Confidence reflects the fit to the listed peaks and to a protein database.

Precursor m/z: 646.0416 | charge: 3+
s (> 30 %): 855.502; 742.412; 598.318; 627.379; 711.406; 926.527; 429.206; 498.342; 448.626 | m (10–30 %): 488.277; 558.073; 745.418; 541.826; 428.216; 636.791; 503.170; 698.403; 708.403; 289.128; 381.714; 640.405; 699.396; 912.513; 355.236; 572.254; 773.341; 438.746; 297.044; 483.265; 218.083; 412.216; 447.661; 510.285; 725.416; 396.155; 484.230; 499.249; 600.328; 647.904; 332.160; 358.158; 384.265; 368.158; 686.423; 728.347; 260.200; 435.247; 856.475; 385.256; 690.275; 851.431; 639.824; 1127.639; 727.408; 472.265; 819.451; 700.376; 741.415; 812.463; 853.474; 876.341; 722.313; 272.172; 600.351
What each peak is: 272.172 [y2+], 385.256 [y3+], 498.342 [y4+], 598.318 [b6+], 627.379 [y5+], 711.406 [b7+], 727.408 [y13++], 742.412 [y6+], 853.474 [y16-H2O++], 855.502 [y7+], 926.527 [y8+]
ID: IVQAADIVTVALDELLPR - 99%
Mods: none
Calculated monoisotopic mass: 1935.1041 Da
Matched intensity: 35%
Protein match: Dimethylallyltransferase/geranyltranstransferase (CCNA_02150, A0A0H3C9P5)
Neutral mass: 1935.103 Da

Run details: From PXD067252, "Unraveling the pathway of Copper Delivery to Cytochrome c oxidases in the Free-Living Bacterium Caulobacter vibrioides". The sample analysed here came from Caulobacter vibrioides NA1000. Experimental condition: strain: NA1000; material: whole cells. Peptides were generated by digestion with trypsin. Note that the instrument was timsTOF Pro.